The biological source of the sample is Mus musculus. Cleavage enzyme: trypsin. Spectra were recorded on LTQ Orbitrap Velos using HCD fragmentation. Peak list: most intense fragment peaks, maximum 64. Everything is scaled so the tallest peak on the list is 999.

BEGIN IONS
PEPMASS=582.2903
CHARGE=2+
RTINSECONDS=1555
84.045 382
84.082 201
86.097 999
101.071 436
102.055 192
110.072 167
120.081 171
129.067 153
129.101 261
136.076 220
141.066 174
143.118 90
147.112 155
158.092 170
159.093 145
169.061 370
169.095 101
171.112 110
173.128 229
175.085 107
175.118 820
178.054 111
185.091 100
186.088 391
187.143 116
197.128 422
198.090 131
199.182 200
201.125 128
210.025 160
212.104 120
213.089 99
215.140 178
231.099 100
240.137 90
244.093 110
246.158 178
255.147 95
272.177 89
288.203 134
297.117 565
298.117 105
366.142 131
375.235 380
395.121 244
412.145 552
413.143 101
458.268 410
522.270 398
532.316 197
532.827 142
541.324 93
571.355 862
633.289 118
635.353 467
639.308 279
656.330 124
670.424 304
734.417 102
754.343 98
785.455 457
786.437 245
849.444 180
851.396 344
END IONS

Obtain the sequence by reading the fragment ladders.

Converting the precursor at m/z 582.2903 (2+) to neutral mass gives 1162.566 Da.

y ions read from the C-terminal end; the starting point is water plus a proton (19.018):
y1 175.118: +156.100 = R
y2 288.203: +113.085 = L/I
y3 375.235: +87.032 = S
y4 522.270: +147.035 = M(+15.99)
y5 635.353: +113.083 = L/I
y6 734.417: +99.064 = V
y7 849.444: +115.027 = D
From the end of the y ladder to the whole peptide (MH+): 314.13 = a gap consistent with Q + W

These singly charged ions give only part of the sequence: [314.13]DVLM[Oxidation]SLR. I and L are not distinguished.

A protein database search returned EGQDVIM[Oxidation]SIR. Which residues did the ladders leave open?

Gap 314.13 -> EGQ (314.123)
Its calculated mass is 1162.565 Da, and the precursor gives 1162.566.

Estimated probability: 0.99
What each peak is:
- y1, 175.118
- y2, 288.203
- y3, 375.235
- y4, 522.270
- y5, 635.353
- y6, 734.417
- y7, 849.444
- y1-NH3, 158.092
- y4-CH4SO, 458.268
- y5-CH4SO, 571.355
- y6-CH4SO, 670.424
- y7-CH4SO, 785.455
- b2-H2O, 169.061
- b3-H2O, 297.117
- b4-H2O, 412.145
- a1, 102.055
- imm. E-H2O, 84.045
- imm. L/I, 86.097
- imm. Q, 101.071